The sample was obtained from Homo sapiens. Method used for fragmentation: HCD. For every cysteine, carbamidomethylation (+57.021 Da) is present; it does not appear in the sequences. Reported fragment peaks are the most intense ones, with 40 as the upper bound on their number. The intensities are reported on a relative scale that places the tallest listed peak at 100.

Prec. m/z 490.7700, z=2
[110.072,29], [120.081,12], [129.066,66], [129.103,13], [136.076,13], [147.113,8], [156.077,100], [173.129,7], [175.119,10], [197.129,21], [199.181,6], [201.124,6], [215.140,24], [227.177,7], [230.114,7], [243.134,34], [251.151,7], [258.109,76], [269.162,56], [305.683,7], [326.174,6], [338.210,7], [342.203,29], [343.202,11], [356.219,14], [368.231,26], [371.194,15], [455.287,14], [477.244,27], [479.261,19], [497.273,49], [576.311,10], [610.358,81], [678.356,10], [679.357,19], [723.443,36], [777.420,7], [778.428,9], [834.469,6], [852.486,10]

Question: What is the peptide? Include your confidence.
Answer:
1) GAEILEVLH: 0.90

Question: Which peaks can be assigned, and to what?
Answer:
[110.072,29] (Imm-H), [120.081,12] (?), [129.066,66] (b2), [129.103,13] (?), [136.076,13] (?), [147.113,8] (?), [156.077,100] (y1), [173.129,7] (?), [175.119,10] (?), [197.129,21] (?), [199.181,6] (internal IL-CO), [201.124,6] (?), [215.140,24] (internal EI-CO), [227.177,7] (internal IL), [230.114,7] (a3), [243.134,34] (internal EI), [251.151,7] (y2-H2O), [258.109,76] (b3), [269.162,56] (y2), [305.683,7] (y5++), [326.174,6] (?), [338.210,7] (internal EIL-H2O), [342.203,29] (internal LEV), [343.202,11] (?), [356.219,14] (internal EIL), [368.231,26] (y3), [371.194,15] (b4), [455.287,14] (internal ILEV), [477.244,27] (?), [479.261,19] (y4-H2O), [497.273,49] (y4), [576.311,10] (?), [610.358,81] (y5), [678.356,10] (?), [679.357,19] (?), [723.443,36] (y6), [777.420,7] (?), [778.428,9] (?), [834.469,6] (y7-H2O), [852.486,10] (y7)

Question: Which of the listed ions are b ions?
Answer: b2, b3 and b4.